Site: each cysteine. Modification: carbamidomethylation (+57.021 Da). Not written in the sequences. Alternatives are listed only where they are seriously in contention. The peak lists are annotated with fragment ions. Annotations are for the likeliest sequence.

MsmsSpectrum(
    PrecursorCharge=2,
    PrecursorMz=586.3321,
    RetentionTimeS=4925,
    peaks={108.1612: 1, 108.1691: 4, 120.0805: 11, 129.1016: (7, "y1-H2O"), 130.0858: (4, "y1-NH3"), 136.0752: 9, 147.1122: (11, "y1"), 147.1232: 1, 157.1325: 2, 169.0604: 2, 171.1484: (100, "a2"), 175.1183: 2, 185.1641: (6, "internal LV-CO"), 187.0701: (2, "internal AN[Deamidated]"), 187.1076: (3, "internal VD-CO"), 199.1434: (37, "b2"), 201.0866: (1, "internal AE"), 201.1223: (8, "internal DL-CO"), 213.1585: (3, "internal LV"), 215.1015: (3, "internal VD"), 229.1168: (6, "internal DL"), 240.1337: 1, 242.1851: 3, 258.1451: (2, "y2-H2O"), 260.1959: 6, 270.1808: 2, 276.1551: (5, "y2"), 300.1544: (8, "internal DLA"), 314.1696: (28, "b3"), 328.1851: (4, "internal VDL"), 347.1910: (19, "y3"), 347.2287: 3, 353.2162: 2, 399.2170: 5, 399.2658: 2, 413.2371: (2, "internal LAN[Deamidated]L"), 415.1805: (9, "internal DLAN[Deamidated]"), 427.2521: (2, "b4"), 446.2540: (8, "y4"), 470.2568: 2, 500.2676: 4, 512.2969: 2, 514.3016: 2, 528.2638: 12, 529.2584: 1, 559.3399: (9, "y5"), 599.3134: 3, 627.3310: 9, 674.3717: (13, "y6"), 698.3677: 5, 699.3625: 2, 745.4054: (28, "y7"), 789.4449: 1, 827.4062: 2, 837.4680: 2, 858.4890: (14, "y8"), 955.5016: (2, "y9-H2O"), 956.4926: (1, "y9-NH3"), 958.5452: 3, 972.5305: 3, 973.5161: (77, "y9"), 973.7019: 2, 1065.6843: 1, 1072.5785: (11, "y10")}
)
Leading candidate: VVDLAN[Deamidated]LVAEK
Confidence: 99%
Modified residues: deamidation on N6 | Chemical formula: C52H90N12O18 | Monoisotopic mass: 1170.6496 Da | Error: +0.0 ppm | Bond coverage: 10 of 10 | Measured neutral mass: 1170.650 Da

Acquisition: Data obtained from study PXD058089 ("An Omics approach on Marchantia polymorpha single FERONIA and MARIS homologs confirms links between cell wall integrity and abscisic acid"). Origin (species): Marchantia polymorpha. Digestion: trypsin. The peptide ions were fragmented by HCD; the mass spectrometer was Q Exactive Plus.